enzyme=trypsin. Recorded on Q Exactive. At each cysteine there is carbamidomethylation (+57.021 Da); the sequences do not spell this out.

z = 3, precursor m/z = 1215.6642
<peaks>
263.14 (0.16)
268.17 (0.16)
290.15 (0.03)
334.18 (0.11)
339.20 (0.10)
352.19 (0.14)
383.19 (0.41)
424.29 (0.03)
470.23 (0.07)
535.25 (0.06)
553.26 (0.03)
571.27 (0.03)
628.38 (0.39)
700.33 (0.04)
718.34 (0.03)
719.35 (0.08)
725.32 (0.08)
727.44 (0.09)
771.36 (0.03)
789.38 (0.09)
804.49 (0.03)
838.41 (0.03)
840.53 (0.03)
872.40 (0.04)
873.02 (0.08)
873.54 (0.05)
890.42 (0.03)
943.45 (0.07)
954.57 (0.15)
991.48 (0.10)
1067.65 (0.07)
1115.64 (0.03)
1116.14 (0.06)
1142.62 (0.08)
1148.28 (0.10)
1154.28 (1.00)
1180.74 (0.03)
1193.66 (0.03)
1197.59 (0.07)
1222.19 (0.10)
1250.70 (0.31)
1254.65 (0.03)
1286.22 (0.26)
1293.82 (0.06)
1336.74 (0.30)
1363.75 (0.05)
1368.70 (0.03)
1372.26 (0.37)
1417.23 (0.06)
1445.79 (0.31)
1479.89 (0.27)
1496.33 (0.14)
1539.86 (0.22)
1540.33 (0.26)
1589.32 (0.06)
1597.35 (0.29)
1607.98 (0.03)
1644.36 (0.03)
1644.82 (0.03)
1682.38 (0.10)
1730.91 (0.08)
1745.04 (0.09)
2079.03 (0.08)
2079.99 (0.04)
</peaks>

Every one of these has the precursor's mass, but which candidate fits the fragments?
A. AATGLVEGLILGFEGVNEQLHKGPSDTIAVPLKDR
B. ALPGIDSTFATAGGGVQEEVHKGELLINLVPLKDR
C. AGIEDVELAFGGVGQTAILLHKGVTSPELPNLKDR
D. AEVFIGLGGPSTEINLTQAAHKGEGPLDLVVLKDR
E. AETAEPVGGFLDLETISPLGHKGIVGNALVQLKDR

B

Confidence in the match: almost certain
Matched peaks: 268.17: LPG internal; 290.15: y2; 339.20: b4; 383.19: PGID internal; 470.23: PGIDS internal; 571.27: PGIDST internal; 628.38: y5; 727.44: y6; 804.49: y14²⁺; 840.53: y7; 873.02: y15²⁺; 954.57: y8; 1067.65: y9; 1115.64: y19²⁺; 1116.14: y19²⁺ isotope; 1154.28: y33³⁺; 1180.74: y10; 1193.66: y21²⁺; 1222.19: y22²⁺; 1250.70: y23²⁺; 1286.22: y24²⁺; 1293.82: y11; 1336.74: y25²⁺; 1363.75: y26-NH3²⁺; 1372.26: y26²⁺; 1445.79: y27²⁺; 1479.89: y13; 1496.33: y28²⁺; 1597.35: y30²⁺; 1607.98: y14; 1682.38: y32²⁺; 1730.91: y33²⁺; 1745.04: y15